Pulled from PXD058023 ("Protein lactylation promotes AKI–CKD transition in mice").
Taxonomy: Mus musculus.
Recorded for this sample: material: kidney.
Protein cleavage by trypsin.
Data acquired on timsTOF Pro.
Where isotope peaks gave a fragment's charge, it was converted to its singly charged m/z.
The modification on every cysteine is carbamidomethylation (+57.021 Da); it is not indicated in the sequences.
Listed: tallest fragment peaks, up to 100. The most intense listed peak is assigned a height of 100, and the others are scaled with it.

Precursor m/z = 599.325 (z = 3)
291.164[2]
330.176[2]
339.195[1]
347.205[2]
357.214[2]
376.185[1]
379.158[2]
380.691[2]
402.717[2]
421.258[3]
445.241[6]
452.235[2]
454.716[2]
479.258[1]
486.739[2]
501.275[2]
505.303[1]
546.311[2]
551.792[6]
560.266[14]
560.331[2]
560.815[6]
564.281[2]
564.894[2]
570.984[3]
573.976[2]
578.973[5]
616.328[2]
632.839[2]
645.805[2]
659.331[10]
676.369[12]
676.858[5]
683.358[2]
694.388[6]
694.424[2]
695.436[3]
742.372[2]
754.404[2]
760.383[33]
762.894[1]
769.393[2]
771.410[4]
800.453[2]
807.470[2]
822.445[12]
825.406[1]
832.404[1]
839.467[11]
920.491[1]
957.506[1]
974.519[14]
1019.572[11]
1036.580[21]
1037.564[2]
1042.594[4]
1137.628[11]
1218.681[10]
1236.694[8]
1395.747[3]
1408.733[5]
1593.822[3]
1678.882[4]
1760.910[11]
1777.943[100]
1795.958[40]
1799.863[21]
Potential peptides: {"VHAITATQK[hydroxyisobutyryl]TVDGPSGK": 0.90}
Modified residues: hydroxyisobutyrylation on K9
Formula: C77H130N22O27
Monoisotopic mass: 1794.9476 Da
Bonds covered: 9 of 16
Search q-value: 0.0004
Neutral mass: 1794.953 Da
Stretches of unproven order: V1-I4, T5-T7, S15-K17
Fragment ions: 1795.958 [parent+] | 760.383 [y8+] | 1036.580 [b9+] | 560.266 [y6+] | 974.519 [y9+] | 822.445 [b8+] | 676.369 [b12++] | 1019.572 [b9-NH3+] | 1137.628 [b10+] | 659.331 [y7+] | 1218.681 [b11-H2O+] | 1236.694 [b11+] | 445.241 [y5+] | 551.792 [y10++] | 694.388 [b7+] | 1408.733 [b13+] | 771.410 [y15-H2O++] | 1678.882 [y16-H2O+] | 421.258 [b4+] | 380.691 [y8++] | 742.372 [y8-H2O+] | 330.176 [y7++] | 291.164 [y3+] | 402.717 [b8-H2O++] | 357.214 [int(AITA)] | 957.506 [y9-NH3+]